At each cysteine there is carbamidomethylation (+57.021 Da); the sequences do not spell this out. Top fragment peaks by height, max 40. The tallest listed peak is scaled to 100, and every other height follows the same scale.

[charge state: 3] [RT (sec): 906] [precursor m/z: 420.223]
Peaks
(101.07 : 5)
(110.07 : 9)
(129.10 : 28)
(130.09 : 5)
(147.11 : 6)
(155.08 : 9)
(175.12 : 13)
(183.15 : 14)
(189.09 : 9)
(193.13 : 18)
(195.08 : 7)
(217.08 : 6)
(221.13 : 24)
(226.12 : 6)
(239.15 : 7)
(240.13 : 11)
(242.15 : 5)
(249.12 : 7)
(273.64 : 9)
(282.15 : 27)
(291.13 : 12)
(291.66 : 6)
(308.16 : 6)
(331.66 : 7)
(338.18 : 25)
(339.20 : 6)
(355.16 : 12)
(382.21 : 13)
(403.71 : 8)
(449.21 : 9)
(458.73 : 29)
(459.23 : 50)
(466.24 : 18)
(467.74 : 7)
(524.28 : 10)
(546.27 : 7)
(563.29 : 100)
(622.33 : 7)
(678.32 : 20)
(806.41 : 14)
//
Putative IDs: {"NPLQKDPQYR": "99%"}
Calculated monoisotopic mass: 1257.6466 Da
Explained intensity: 67%
Cleavages seen: 9 of 9
Observed mass: 1257.647 Da
Residues whose order the peaks leave open: none
Fragment matches:
y(1): 175.12
y(2): 338.18
y(3): 466.24
y(4): 563.29
y(4)^2: 282.15
y(5): 678.32
y(6): 806.41
y(6)^2: 403.71
y(7)^2: 467.74
y(8)^2: 524.28
y(9)^3: 382.21
y(3)-NH3: 449.21
y(4)-NH3: 546.27
y(4)-NH3^2: 273.64
y(7)-H2O^2: 458.73
y(7)-NH3^2: 459.23
b(2)-NH3: 195.08
b(3)-NH3: 308.16
int(PQ): 226.12
int(LQ): 242.15
int(PLQ): 339.20
imm Q: 101.07

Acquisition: Sampled organism(s): Homo sapiens. Sample details: material: right atrium biopsy; clinical group: mitral valve regurgitation; fraction: 12. Digestion enzyme: trypsin. The fragmentation method was HCD, and the measurements were made on Q Exactive.